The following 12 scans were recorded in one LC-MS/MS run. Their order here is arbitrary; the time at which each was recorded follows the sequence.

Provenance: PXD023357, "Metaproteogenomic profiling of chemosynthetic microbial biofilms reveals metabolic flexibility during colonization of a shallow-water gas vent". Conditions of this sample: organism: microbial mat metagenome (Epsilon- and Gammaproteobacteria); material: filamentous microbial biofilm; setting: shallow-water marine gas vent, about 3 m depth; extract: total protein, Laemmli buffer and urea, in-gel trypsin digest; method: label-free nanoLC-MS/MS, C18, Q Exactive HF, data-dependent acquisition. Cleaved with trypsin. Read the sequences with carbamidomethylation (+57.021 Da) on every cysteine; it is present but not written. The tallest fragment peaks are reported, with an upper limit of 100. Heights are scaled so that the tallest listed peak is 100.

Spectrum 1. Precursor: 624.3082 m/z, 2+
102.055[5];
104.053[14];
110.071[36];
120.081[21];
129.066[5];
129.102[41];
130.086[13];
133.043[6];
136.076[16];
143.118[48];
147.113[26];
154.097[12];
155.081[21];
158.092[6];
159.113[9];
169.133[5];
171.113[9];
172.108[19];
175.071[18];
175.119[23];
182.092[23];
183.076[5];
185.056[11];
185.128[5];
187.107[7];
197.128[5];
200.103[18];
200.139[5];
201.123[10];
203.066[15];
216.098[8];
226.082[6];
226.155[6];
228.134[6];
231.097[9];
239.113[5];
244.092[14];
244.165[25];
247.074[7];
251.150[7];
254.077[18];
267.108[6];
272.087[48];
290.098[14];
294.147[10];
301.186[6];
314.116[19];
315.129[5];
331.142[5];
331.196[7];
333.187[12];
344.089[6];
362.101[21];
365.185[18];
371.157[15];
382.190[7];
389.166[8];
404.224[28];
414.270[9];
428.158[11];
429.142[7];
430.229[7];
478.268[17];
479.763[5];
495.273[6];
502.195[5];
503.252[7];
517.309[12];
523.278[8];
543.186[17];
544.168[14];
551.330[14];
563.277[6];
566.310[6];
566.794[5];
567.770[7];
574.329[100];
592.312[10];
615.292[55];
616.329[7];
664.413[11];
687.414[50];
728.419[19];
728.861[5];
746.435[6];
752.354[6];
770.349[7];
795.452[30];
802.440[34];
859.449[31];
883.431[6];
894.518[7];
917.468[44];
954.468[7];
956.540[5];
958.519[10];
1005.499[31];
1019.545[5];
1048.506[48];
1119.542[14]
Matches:
* DSSVMLHLAM[Oxidation]K, 99%
Ion assignments: immonium M 104.053 | immonium H 110.071 | y1-H2O 129.102 | y1-NH3 130.086 | y1 147.113 | a2 175.071 | b2-H2O 185.056 | b2 203.066 | b3-H2O 272.087 | b3 290.098 | y2 294.147 | y3-CH4SO 301.186 | y3 365.185 | b4-H2O 371.157 | internal-MLH 382.190 | b4 389.166 | y4-CH4SO 414.270 | y7++ 430.229 | y4 478.268 | y8++ 479.763 | internal-MLHL 495.273 | b5-H2O 502.195 | y9++ 523.278 | y5-CH4SO 551.330 | y10++ 566.794 | prec-CH4SO++ 592.312 | y6-CH4SO 664.413 | b7 770.349 | y7-CH4SO 795.452 | y7 859.449 | b8 883.431 | y8-CH4SO 894.518 | b9 954.468 | y8 958.519
Recorded at 77.8 min

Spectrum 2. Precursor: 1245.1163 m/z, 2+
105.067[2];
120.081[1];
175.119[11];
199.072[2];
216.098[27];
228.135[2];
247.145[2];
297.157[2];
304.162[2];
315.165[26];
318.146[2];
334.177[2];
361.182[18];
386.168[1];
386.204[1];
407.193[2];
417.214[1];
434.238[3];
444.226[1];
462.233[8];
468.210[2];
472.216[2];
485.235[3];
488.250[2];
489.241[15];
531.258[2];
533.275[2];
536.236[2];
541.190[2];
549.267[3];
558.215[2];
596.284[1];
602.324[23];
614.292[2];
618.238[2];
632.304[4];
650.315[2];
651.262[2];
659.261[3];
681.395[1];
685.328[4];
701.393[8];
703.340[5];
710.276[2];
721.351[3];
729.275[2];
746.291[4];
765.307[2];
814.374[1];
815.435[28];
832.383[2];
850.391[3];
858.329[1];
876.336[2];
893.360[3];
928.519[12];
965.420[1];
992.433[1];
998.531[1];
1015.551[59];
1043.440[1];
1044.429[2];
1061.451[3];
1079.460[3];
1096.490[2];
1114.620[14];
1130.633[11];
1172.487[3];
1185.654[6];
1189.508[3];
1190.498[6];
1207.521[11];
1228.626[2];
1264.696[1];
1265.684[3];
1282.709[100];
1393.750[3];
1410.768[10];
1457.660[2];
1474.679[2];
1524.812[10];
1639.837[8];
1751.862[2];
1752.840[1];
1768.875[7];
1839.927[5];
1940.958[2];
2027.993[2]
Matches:
* SQVFSTAEDNQPAVSINVLQGER, 99%
Ion assignments: immonium F 120.081 | y1 175.119 | b2-NH3 199.072 | b2 216.098 | internal-QV 228.135 | internal-VF 247.145 | b3-H2O 297.157 | y2 304.162 | b3 315.165 | internal-VFS 334.177 | y3 361.182 | internal-FSTA 407.193 | a4 434.238 | b4-H2O 444.226 | b4 462.233 | y4-NH3 472.216 | y4 489.241 | b5-H2O 531.258 | b5 549.267 | y5 602.324 | b6-H2O 632.304 | b6 650.315 | y6 701.393 | b7-H2O 703.340 | b7 721.351 | y7 815.435 | b8-H2O 832.383 | b8 850.391 | y8 928.519 | b9 965.420 | y9-NH3 998.531 | y9 1015.551 | b10-H2O 1061.451 | b10 1079.460 | y10 1114.620 | y11 1185.654 | b11-H2O 1189.508 | b11-NH3 1190.498 | b11 1207.521 | y12-H2O 1264.696 | y12-NH3 1265.684 | y12 1282.709 | y13-NH3 1393.750 | y13 1410.768 | b14-NH3 1457.660 | b14 1474.679 | y14 1524.812 | y15 1639.837 | y16-NH3 1751.862 | y16 1768.875 | y17 1839.927 | y18 1940.958 | y19 2027.993
Recorded at 127.9 min

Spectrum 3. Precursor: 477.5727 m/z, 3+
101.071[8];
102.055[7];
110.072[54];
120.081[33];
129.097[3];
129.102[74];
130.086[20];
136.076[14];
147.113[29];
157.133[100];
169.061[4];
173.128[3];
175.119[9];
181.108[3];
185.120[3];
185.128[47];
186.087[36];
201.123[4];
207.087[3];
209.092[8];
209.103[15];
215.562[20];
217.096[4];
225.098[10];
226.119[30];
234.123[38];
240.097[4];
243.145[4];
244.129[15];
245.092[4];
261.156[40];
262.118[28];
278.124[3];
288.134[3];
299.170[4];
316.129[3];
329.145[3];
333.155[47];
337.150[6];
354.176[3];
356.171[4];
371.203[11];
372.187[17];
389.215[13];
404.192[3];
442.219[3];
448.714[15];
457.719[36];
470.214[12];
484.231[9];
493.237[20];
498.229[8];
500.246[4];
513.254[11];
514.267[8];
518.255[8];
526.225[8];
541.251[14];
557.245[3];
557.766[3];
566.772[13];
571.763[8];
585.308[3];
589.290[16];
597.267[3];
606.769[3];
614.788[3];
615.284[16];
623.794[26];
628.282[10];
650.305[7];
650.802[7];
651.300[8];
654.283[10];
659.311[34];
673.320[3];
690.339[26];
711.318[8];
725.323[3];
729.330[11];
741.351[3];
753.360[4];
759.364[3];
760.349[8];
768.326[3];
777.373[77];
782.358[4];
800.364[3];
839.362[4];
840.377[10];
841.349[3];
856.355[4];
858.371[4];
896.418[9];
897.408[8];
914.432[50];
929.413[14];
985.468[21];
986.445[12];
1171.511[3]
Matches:
* LANFAHSTAEQNK, 99%
Ion assignments: immonium Q 101.071 | immonium E 102.055 | immonium H 110.072 | immonium F 120.081 | y1-H2O 129.102 | y1-NH3 130.086 | y1 147.113 | a2 157.133 | internal-AH-CO 181.108 | b2 185.128 | internal-AN 186.087 | internal-HS-H2O 207.087 | internal-AH 209.103 | internal-HS 225.098 | internal-NF-CO 234.123 | y2-H2O 243.145 | y2-NH3 244.129 | y2 261.156 | internal-NF 262.118 | b3 299.170 | internal-AEQ 329.145 | internal-ANF 333.155 | internal-FAH 356.171 | y3-H2O 371.203 | y3-NH3 372.187 | y3 389.215 | internal-ANFA 404.192 | b9-NH3++ 448.714 | y8++ 457.719 | internal-NFAH 470.214 | y9-H2O++ 484.231 | y9++ 493.237 | b5-NH3 500.246 | y4 518.255 | y10-H2O++ 557.766 | y10++ 566.772 | y5 589.290 | y11-H2O++ 614.788 | y11-NH3++ 615.284 | y11++ 623.794 | y12-H2O++ 650.305 | y12-NH3++ 650.802 | y12-NH3++ isotope 651.300 | y12++ 659.311 | y6-NH3 673.320 | y6 690.339 | y7-H2O 759.364 | y7-NH3 760.349 | y7 777.373 | b9-NH3 896.418 | y8-NH3 897.408 | y8 914.432 | y9 985.468
Recorded at 42.2 min

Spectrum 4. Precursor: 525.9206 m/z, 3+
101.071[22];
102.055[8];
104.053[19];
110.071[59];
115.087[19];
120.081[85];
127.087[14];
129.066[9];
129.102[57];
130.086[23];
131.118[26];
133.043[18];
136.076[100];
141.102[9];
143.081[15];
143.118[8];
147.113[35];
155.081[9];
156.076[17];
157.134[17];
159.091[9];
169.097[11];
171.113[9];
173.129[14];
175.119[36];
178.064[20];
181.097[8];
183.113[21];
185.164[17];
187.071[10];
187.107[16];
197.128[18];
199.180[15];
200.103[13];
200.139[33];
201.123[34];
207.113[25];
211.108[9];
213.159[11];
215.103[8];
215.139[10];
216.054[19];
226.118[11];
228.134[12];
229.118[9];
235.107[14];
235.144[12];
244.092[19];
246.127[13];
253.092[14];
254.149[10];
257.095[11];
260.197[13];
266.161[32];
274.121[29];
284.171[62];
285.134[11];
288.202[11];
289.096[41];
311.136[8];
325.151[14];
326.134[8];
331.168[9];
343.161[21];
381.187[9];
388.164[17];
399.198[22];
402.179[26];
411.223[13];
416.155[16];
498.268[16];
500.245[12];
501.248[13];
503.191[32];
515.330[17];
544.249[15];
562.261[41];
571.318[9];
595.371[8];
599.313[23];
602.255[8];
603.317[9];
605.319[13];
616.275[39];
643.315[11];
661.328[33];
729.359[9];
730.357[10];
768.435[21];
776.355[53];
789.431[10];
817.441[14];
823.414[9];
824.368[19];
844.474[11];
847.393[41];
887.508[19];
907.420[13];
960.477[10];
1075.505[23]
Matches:
* ICQVDIADVYDHK, 98%
Ion assignments: immonium Q 101.071 | immonium H 110.071 | y1-H2O 129.102 | y1-NH3 130.086 | immonium C(cam) 133.043 | immonium Y 136.076 | y1 147.113 | y3++ 200.103 | a2 246.127 | y2-H2O 266.161 | b2 274.121 | y2 284.171 | y5++ 331.168 | internal-QVD 343.161 | y3-H2O 381.187 | internal-CQV 388.164 | y3 399.198 | b3 402.179 | internal-YDH 416.155 | b4 501.248 | internal-CQVD 503.191 | y4-H2O 544.249 | y4 562.261 | b5 616.275 | y5-H2O 643.315 | y5 661.328 | b6 729.359 | y6 776.355 | y7 847.393 | y8 960.477 | y9 1075.505
Recorded at 93.6 min

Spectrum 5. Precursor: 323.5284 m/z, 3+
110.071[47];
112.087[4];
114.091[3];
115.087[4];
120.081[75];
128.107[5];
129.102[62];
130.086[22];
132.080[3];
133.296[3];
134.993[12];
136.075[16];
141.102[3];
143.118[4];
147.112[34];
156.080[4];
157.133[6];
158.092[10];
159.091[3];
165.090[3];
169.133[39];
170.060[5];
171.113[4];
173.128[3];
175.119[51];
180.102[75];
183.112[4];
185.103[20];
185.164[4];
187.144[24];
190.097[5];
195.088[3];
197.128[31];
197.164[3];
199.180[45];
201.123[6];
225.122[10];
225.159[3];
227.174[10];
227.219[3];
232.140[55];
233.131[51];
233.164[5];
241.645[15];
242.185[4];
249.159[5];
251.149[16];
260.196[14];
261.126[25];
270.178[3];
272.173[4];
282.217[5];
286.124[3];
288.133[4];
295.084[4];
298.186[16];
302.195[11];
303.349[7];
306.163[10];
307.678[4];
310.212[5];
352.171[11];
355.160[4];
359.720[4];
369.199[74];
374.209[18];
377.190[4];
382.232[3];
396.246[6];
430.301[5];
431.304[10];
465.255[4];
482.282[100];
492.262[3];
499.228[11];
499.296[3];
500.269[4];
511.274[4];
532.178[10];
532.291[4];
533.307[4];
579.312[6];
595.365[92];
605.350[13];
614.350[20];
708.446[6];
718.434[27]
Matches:
* LM[Oxidation]IILHGR, 99%
Ion assignments: immonium H 110.071 | immonium R-NH3 112.087 | y1-NH3 158.092 | y1 175.119 | y3++ 185.103 | internal-HG 195.088 | b2-CH4SO 197.128 | internal-II-CO 199.180 | internal-II 227.174 | y2 232.140 | a2 233.131 | y4++ 241.645 | internal-LH 251.149 | b2 261.126 | y5++ 298.186 | prec-CH4SO+++ 302.195 | b3-CH4SO 310.212 | y3-NH3 352.171 | y3 369.199 | b3 374.209 | y4-NH3 465.255 | y4 482.282 | y5 595.365 | y6 708.446
Recorded at 69.1 min

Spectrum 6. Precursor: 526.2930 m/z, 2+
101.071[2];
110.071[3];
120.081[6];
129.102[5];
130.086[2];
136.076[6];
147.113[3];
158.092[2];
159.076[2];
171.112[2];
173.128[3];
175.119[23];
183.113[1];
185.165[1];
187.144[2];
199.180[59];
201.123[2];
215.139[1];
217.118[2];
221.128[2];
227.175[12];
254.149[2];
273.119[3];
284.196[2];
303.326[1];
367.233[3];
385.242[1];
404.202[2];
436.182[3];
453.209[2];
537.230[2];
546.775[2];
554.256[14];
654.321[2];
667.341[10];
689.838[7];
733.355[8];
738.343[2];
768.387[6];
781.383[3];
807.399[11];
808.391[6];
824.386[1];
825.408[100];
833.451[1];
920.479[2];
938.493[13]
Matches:
* IIGTITYDR, 99%
Ion assignments: immonium Y 136.076 | y1-NH3 158.092 | internal-GT 159.076 | internal-IG 171.112 | y1 175.119 | internal-TI-CO 187.144 | a2 199.180 | internal-TI 215.139 | b2 227.175 | y2-NH3 273.119 | b3 284.196 | b4-H2O 367.233 | b4 385.242 | y7-H2O++ 404.202 | y3-NH3 436.182 | y3 453.209 | y4-NH3 537.230 | y4 554.256 | y5 667.341 | y6 768.387 | y7-H2O 807.399 | y7 825.408 | y8-H2O 920.479 | y8 938.493
Recorded at 71.3 min

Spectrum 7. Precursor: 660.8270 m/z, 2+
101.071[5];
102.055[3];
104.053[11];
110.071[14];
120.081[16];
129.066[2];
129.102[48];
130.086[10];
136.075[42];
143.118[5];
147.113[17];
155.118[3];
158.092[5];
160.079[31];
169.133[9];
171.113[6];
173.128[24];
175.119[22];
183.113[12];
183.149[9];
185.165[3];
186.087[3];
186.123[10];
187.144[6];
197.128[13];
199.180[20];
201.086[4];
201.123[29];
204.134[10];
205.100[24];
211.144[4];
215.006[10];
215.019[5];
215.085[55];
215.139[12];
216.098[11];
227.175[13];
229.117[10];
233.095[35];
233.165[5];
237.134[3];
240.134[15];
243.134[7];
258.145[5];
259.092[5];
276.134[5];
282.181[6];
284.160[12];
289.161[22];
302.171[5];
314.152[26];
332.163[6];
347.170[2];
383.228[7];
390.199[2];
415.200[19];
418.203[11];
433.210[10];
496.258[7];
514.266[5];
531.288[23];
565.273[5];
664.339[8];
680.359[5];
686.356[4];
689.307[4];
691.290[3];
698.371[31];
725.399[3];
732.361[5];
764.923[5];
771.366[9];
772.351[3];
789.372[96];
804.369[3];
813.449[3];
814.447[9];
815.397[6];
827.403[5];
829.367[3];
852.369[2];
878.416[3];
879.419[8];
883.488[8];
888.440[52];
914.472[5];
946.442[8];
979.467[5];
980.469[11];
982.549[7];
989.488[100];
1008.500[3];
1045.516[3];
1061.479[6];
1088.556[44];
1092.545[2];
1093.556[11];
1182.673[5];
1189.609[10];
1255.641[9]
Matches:
* MTVTLEDIENR, 99%
Ion assignments: immonium E 102.055 | immonium M 104.053 | y1-NH3 158.092 | y1 175.119 | a2 205.100 | b2-H2O 215.085 | b2 233.095 | internal-TVT-H2O 284.160 | y2 289.161 | internal-TVT 302.171 | b3-H2O 314.152 | b3 332.163 | b4-H2O 415.200 | y3 418.203 | b4 433.210 | y4-NH3 514.266 | y4 531.288 | b7-H2O 772.351 | y7 888.440 | y8 989.488 | y9 1088.556 | y10 1189.609
Recorded at 88.9 min

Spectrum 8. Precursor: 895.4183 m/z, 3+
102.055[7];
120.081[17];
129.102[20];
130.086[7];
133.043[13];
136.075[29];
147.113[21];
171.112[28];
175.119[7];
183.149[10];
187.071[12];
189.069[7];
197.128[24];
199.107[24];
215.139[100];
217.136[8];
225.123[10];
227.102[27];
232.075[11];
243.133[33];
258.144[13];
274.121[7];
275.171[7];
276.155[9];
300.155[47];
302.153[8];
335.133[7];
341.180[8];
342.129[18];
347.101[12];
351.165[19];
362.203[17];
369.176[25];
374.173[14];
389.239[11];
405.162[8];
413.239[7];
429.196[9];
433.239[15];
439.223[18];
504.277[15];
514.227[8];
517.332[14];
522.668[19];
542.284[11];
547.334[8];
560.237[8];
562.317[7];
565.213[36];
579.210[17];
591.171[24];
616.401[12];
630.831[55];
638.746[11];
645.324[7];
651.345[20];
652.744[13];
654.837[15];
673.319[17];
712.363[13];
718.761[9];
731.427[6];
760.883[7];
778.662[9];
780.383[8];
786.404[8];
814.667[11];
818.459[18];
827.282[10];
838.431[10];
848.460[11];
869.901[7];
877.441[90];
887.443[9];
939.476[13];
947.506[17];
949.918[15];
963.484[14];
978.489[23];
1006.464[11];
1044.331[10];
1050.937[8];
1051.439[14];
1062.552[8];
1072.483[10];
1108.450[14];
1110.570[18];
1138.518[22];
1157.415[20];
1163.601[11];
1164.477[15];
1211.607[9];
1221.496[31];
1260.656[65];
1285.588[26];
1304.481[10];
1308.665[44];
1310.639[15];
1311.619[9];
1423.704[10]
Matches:
* LGELEMICADEDPTYESDVKIEK, 99%
Ion assignments: immonium E 102.055 | y1-H2O 129.102 | y1-NH3 130.086 | immonium C(cam) 133.043 | immonium Y 136.075 | y1 147.113 | b2 171.112 | y2-H2O 258.144 | y2 276.155 | b3 300.155 | internal-EDP 342.129 | internal-CAD 347.101 | internal-LEM 374.173 | y3 389.239 | internal-MIC 405.162 | b4 413.239 | internal-GELE 429.196 | y4 517.332 | b5 542.284 | y5 616.401 | a6 645.324 | y11++ 654.837 | b6 673.319 | y6 731.427 | b7 786.404 | y7 818.459 | y15++ 869.901 | y8 947.506 | y16++ 949.918 | y17++ 1006.464 | y9 1110.570 | y10 1211.607 | y11 1308.665 | y12 1423.704
Probable second peptide in the scan: EIPEDGMCHCGIFCTPEFAASQK [z=3] - b2 243.133 | y2 275.171 | y3 362.203 | y4 433.239 | y5 504.277 | y6 651.345 | y7 780.383 | y8 877.441 | y9 978.489 | y10 1138.518 | y11 1285.588
Recorded at 125.0 min

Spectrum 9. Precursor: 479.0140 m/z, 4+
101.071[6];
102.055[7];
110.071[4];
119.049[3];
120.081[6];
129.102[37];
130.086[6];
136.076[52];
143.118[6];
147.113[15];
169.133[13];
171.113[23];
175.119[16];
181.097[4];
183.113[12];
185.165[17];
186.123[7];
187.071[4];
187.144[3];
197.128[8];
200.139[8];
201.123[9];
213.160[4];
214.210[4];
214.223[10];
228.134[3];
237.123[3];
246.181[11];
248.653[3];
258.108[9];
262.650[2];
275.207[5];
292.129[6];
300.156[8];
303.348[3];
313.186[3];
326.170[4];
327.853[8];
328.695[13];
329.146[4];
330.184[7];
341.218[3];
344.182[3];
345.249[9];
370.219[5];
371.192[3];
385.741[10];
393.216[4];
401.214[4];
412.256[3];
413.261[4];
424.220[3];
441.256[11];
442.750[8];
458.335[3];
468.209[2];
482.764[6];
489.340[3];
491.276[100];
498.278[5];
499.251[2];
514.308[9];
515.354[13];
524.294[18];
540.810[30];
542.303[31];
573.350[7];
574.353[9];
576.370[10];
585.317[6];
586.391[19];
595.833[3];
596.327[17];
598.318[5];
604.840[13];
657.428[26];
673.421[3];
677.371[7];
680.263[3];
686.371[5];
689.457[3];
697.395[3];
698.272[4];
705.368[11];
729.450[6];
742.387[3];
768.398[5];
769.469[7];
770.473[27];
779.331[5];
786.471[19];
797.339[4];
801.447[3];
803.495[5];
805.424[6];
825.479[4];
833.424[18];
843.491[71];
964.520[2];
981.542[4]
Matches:
* RVGGATYQVPVEVRPER, 99%
Ion assignments: immonium Q 101.071 | immonium E 102.055 | b2-NH3++ 120.081 | immonium Y 136.076 | y1 175.119 | b6-H2O++ 262.650 | internal-PVE 326.170 | y8+++ 327.853 | y5++ 328.695 | b7-H2O++ 344.182 | b4 370.219 | y6++ 393.216 | y3 401.214 | a5 413.261 | b5 441.256 | y7++ 442.750 | y8-NH3++ 482.764 | y8++ 491.276 | a6 514.308 | b6-H2O 524.294 | y9++ 540.810 | b6 542.303 | y10-H2O++ 595.833 | y10-NH3++ 596.327 | y10++ 604.840 | y11-H2O++ 677.371 | y11++ 686.371 | b7 705.368 | y6-NH3 768.398 | a8 805.424 | b8 833.424 | y8-NH3 964.520 | y8 981.542
Probable second peptide in the scan: IGEAAGLVVK [z=2] - y1 147.113 | b2 171.113 | y2 246.181 | b3 300.156 | y3 345.249 | b4 371.192 | y4 458.335 | b6 499.251 | y5 515.354 | y6 586.391 | y7 657.428 | y8 786.471 | y9 843.491
Recorded at 71.0 min

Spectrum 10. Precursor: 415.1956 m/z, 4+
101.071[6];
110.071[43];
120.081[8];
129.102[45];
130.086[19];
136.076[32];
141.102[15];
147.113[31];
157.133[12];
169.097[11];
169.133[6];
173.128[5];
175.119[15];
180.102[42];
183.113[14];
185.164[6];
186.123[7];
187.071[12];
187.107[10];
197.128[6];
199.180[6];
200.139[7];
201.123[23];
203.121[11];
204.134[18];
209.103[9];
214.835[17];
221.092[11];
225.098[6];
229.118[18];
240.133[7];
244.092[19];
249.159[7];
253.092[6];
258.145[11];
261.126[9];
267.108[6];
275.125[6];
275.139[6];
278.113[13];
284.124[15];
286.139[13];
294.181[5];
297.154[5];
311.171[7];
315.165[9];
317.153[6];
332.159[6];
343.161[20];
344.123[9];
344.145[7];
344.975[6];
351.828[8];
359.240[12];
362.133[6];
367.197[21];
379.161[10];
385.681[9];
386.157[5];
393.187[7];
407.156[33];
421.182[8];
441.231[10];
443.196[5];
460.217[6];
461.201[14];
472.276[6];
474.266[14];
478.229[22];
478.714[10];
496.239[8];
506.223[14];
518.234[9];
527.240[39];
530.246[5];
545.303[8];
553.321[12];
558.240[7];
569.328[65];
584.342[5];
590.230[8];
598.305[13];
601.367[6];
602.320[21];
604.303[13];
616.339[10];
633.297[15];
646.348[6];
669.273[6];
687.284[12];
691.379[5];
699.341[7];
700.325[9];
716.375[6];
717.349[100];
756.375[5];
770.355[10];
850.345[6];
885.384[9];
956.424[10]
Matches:
* YGGEVVPADHHEYGK, 99%
Ion assignments: immonium H 110.071 | y1-H2O 129.102 | y1-NH3 130.086 | immonium Y 136.076 | y1 147.113 | y2-H2O 186.123 | y2-NH3 187.107 | y2 204.134 | b2 221.092 | internal-GGE 244.092 | b3 278.113 | internal-PAD 284.124 | internal-GEV 286.139 | y5++ 317.153 | internal-GGEV 343.161 | y9+++ 351.828 | y3 367.197 | a4 379.161 | y6++ 385.681 | b4 407.156 | internal-PADH 421.182 | y7++ 443.196 | y4-H2O 478.229 | y8++ 478.714 | y4 496.239 | b5 506.223 | y9-H2O++ 518.234 | y9++ 527.240 | internal-PADHH 558.240 | y5 633.297 | internal-PADHHE 687.284 | y6 770.355 | y7 885.384 | y8 956.424
Recorded at 44.9 min

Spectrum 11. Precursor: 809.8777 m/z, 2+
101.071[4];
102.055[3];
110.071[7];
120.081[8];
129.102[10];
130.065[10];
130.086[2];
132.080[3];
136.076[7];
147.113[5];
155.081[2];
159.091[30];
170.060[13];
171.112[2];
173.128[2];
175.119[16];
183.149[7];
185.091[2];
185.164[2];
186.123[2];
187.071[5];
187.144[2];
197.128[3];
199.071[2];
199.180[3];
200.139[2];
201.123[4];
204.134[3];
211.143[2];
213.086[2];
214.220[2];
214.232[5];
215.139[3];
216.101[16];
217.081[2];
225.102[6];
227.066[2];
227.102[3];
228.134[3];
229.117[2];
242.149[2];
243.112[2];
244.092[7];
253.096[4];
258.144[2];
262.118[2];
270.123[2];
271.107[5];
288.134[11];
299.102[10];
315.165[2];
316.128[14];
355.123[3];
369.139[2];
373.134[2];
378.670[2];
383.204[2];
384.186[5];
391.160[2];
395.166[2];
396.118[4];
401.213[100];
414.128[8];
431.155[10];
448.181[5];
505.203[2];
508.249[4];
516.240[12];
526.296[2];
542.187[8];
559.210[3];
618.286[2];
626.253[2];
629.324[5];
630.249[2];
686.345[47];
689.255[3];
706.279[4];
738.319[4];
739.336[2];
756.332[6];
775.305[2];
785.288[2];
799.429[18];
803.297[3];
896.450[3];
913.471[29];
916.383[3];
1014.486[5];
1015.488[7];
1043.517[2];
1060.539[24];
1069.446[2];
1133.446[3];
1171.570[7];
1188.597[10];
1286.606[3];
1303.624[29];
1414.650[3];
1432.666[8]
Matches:
* WEDQFNLGLDPER, 99%
Ion assignments: immonium Q 101.071 | immonium E 102.055 | immonium F 120.081 | immonium W 159.091 | internal-LG 171.112 | y1 175.119 | internal-DP-CO 185.091 | internal-NL-CO 200.139 | internal-LD-CO 201.123 | internal-DP 213.086 | internal-PE 227.102 | internal-NL 228.134 | internal-LD 229.117 | internal-DQ 244.092 | internal-FN 262.118 | a2 288.134 | b2 316.128 | internal-EDQ-H2O 355.123 | internal-EDQ 373.134 | y3-H2O 383.204 | y3-NH3 384.186 | internal-DQF 391.160 | y3 401.213 | b3 431.155 | internal-DQFN 505.203 | y4 516.240 | b4-NH3 542.187 | b4 559.210 | y5 629.324 | y6 686.345 | b5-NH3 689.255 | b5 706.279 | y7 799.429 | b6-NH3 803.297 | y8-NH3 896.450 | y8 913.471 | b7-NH3 916.383 | y9-NH3 1043.517 | y9 1060.539 | y10-NH3 1171.570 | y10 1188.597 | y11-NH3 1286.606 | y11 1303.624 | y12-H2O 1414.650 | y12 1432.666
Recorded at 130.3 min

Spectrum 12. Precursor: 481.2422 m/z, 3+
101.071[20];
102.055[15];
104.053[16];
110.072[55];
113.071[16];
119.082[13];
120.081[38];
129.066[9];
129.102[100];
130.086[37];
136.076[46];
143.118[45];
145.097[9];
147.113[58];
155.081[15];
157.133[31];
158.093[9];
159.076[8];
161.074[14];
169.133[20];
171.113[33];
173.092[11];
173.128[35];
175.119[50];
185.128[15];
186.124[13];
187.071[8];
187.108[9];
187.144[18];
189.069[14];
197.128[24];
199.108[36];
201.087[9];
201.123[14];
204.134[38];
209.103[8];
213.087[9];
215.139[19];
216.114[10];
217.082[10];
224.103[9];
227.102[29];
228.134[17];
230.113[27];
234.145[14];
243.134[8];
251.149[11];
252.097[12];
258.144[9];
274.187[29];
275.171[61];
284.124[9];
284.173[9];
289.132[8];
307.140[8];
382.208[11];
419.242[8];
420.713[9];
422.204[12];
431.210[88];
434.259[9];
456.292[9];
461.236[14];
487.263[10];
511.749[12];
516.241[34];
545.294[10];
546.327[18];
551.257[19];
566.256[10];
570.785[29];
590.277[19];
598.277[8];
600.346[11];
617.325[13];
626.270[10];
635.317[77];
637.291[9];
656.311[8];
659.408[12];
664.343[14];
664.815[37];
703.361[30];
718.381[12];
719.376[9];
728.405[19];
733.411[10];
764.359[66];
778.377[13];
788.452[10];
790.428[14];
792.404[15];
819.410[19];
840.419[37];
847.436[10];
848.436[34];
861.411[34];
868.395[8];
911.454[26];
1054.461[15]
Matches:
* IGMTQAHLEADAGK, 99%
Ion assignments: immonium Q 101.071 | immonium E 102.055 | immonium M 104.053 | immonium H 110.072 | y1-H2O 129.102 | y1-NH3 130.086 | a2 143.118 | y1 147.113 | b2 171.113 | y2-H2O 186.124 | y2-NH3 187.108 | y2 204.134 | y3-NH3 258.144 | y3 275.171 | y8++ 420.713 | y5 461.236 | y10-NH3++ 511.749 | y11++ 570.785 | y6 590.277 | y13++ 664.815 | y7 703.361 | y8 840.419 | y9 911.454
Recorded at 56.0 min